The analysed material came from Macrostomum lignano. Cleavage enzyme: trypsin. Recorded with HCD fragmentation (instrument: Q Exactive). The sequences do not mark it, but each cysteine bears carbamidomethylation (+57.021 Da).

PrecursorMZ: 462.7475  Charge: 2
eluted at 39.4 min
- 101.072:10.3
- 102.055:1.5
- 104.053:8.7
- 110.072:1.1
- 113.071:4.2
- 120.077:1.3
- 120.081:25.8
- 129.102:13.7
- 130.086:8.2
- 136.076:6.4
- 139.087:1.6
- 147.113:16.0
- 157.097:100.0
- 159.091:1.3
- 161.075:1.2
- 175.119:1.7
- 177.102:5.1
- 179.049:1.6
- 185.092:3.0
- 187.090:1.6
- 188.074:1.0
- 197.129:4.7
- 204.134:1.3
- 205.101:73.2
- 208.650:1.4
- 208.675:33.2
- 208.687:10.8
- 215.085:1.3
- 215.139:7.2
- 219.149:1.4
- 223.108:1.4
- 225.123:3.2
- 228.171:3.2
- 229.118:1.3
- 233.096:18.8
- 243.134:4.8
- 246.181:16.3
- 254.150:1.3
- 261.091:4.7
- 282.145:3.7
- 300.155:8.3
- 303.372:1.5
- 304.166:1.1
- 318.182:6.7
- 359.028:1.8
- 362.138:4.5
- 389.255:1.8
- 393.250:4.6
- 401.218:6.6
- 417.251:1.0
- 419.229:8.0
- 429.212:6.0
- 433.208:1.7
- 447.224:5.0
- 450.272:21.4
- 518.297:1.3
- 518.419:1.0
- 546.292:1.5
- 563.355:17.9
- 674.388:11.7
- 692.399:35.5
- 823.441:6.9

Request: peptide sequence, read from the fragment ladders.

The precursor has m/z 462.7475 and charge 2+, which gives a neutral mass of 923.480 Da.

y series from the C-terminal end, starting value H2O + H+ (19.018):
y1 147.113: +128.095 = K
y2 246.181: +99.068 = V
y3 393.250: +147.069 = F
y4 450.272: +57.022 = G
y5 563.355: +113.083 = L/I
y6 692.399: +129.044 = E
y7 823.441: +131.042 = M
Gap between the last y ion and the whole peptide (MH+): 101.05 = T

Starting from a proton (1.007), the b series reads from the N-terminus:
b2 233.096: +232.089 = possibly M + T
b3 362.138: +129.042 = E

This spectrum was matched to TMEIGFVK, which has a computed mass of 923.479 Da. These steps cannot tell L from I.

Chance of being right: 0.99
Annotation:
y1	147.113
y2	246.181
y3	393.250
y4	450.272
y5	563.355
y6	692.399
y7	823.441
b2	233.096
b3	362.138
y1-H2O	129.102
y1-NH3	130.086
y2-H2O	228.171
y6-H2O	674.388
b2-H2O	215.085
a2	205.101
internal EI-CO	215.139
internal EI-H2O	225.123
internal EI	243.134
internal ME	261.091
internal EIG-H2O	282.145
internal EIG	300.155
internal GFV	304.166
internal IGF	318.182
internal IGFV	417.251
internal EIGF	447.224
E immonium	102.055
M immonium	104.053
F immonium	120.081